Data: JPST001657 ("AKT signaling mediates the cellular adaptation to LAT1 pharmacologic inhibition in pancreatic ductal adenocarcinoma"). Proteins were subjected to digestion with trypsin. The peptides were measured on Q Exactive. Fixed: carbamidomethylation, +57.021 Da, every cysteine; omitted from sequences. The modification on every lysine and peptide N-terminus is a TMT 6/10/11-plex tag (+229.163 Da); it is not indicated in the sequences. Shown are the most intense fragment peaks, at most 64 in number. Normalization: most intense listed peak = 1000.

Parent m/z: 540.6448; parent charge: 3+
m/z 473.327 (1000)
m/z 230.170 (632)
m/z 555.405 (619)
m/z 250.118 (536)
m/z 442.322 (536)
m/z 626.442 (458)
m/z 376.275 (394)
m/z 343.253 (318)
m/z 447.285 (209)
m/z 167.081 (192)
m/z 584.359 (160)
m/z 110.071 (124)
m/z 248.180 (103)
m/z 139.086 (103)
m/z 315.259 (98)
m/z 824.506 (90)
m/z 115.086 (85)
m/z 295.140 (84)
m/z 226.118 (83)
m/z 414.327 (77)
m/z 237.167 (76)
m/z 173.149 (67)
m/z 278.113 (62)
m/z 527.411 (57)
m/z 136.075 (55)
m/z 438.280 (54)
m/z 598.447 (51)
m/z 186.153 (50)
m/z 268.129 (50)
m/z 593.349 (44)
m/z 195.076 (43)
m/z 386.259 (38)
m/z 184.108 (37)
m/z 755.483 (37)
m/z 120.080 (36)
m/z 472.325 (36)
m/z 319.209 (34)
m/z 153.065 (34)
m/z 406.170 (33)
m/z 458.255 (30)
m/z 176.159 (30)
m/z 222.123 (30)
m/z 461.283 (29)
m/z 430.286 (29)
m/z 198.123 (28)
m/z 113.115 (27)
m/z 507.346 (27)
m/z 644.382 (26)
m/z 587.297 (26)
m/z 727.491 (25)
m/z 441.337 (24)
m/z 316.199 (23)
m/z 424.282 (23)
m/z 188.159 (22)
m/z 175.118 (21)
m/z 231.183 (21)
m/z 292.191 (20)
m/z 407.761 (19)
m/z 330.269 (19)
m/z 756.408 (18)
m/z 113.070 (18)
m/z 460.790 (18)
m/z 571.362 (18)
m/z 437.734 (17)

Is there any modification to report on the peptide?
Yes, namely phosphorylation on S6.

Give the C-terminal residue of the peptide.
K = lysine.

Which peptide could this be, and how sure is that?
LVLAES[+79.9663]PQPK [99%]

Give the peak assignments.
y1 = 376.275; y2 = 473.327; y2^2 = 237.167; b1 = 343.253; b2 = 442.322; b3 = 555.405; b4 = 626.442; b5 = 755.483; y3-NH3 = 584.359; b6-H3PO4 = 824.506; a1 = 315.259; a2 = 414.327; a3 = 527.411; a4 = 598.447; a5 = 727.491; internal PQ-CO = 198.123; internal PQ = 226.118; intact tag = 230.170

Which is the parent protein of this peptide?
Protein FAM193A (FAM193A, P78312), residues 1139 to 1148.

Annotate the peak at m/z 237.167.
The peak at m/z 237.167 is y2^2: the last 2 residues (PK), charge 2+.